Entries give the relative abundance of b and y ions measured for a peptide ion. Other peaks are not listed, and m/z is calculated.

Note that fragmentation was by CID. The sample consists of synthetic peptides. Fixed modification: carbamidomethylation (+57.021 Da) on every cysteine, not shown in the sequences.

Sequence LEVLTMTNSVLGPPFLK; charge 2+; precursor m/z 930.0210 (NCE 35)
342.202 [60] <b3>
407.265 [20] <y3>
455.286 [60] <b4>
504.318 [40] <y4>
556.334 [60] <b5>
601.371 [820] <y5>
658.392 [1000] <y6>
687.375 [70] <b6>
759.423 [30] <y14++>
771.476 [490] <y7>
788.422 [30] <b7>
808.958 [40] <y15++>
870.545 [80] <y8>
873.479 [20] <y16++>
902.465 [110] <b8>
957.577 [130] <y9>
989.497 [40] <b9>
1071.620 [270] <y10>
1088.566 [130] <b10>
1172.667 [240] <y11>
1201.650 [310] <b11>
1258.671 [340] <b12>
1303.708 [120] <y12>
1355.724 [10] <b13>
1404.755 [130] <y13>
1517.840 [30] <y14>
1599.845 [40] <b15>
1712.929 [60] <b16>

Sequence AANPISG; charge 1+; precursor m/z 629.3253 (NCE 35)
257.124 [40] <b3>
354.177 [60] <b4>
373.208 [830] <y4>
467.261 [690] <b5>
487.251 [270] <y5>
554.293 [1000] <b6>
558.288 [20] <y6>

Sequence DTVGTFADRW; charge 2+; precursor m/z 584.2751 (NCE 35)
205.097 [190] <y1>
217.082 [90] <b2>
316.150 [90] <b3>
361.198 [110] <y2>
373.172 [120] <b4>
474.219 [310] <b5>
476.225 [950] <y3>
482.230 [90] <b9++>
526.762 [10] <y9++>
547.262 [610] <y4>
621.288 [160] <b6>
692.325 [130] <b7>
694.331 [790] <y5>
795.378 [270] <y6>
807.352 [60] <b8>
852.400 [1000] <y7>
951.468 [140] <y8>
963.453 [600] <b9>

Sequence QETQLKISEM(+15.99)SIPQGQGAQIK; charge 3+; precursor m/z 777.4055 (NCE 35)
258.108 [10] <b2>
359.156 [10] <b3>
364.701 [20] <b6++>
388.255 [10] <y3>
463.756 [410] <y9++>
464.759 [20] <b8++>
487.215 [10] <b4>
516.314 [30] <y5>
520.298 [30] <y10++>
529.280 [20] <b9++>
563.814 [20] <y11++>
600.299 [70] <b5>
637.332 [130] <y12++>
644.373 [20] <y6>
646.314 [130] <b11++>
701.394 [80] <y7>
702.856 [290] <b12++>
728.394 [40] <b6>
745.369 [140] <y14++>
751.382 [60] <b13++>
801.911 [10] <y15++>
829.453 [10] <y8>
841.478 [40] <b7>
865.959 [20] <y16++>
922.501 [20] <y17++>
926.505 [1000] <y9>
928.510 [110] <b8>
936.462 [40] <b17++>
971.981 [30] <b18++>
986.530 [30] <y18++>
1036.010 [40] <b19++>
1037.054 [30] <y19++>
1039.589 [30] <y10>
1057.552 [50] <b9>
1092.552 [50] <b20++>
1101.575 [20] <y20++>
1404.704 [100] <b12>

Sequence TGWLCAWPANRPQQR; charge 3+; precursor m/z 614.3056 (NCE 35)
345.156 [160] <b3>
458.240 [80] <b4>
483.765 [200] <y8++>
528.289 [20] <y4>
576.805 [230] <y9++>
684.390 [10] <y5>
689.308 [30] <b6>
692.339 [1000] <y11++>
748.881 [930] <y12++>
841.920 [130] <y13++>
870.431 [40] <y14++>
875.387 [40] <b7>

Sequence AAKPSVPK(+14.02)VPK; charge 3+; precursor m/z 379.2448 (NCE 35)
143.081 [60] <b2>
147.113 [30] <y1>
184.618 [30] <b4++>
228.134 [10] <b5++>
244.166 [40] <y2>
271.176 [20] <b3>
277.668 [10] <b6++>
291.702 [270] <y5++>
326.195 [140] <b7++>
341.237 [30] <y6++>
343.234 [40] <y3>
368.229 [20] <b4>
384.753 [50] <y7++>
433.279 [1000] <y8++>
446.784 [110] <b9++>
455.261 [110] <b5>
485.345 [30] <y4>
495.311 [100] <b10++>
497.326 [380] <y9++>
532.845 [70] <y10++>
554.330 [110] <b6>
582.397 [310] <y5>
681.466 [20] <y6>
768.498 [30] <y7>
865.551 [20] <y8>

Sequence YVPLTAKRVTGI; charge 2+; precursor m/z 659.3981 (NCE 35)
263.139 [30] <b2>
290.171 [20] <y3>
389.239 [10] <y4>
423.264 [20] <y8++>
473.276 [20] <b4>
528.332 [1000] <y10++>
545.341 [50] <y5>
565.340 [20] <b10++>
577.866 [20] <y11++>
593.851 [70] <b11++>
645.361 [20] <b6>
673.436 [10] <y6>
744.473 [20] <y7>
845.520 [40] <y8>
929.557 [10] <b8>
1028.625 [20] <b9>
1055.657 [110] <y10>

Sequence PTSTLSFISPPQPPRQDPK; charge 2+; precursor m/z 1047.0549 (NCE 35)
500.271 [20] <b5>
587.304 [20] <b6>
734.372 [30] <b7>
803.933 [20] <b15++>
837.458 [130] <y7>
847.456 [70] <b8>
904.489 [10] <y16++>
925.476 [1000] <b17++>
934.488 [120] <b9>
948.005 [10] <y17++>
965.516 [10] <y8>
974.002 [10] <b18++>
998.529 [10] <y18++>
1031.541 [20] <b10>
1062.569 [20] <y9>
1159.622 [250] <y10>
1246.654 [140] <y11>
1256.652 [140] <b12>
1359.738 [40] <y12>
1506.806 [20] <y13>
1593.838 [30] <y14>
1849.944 [640] <b17>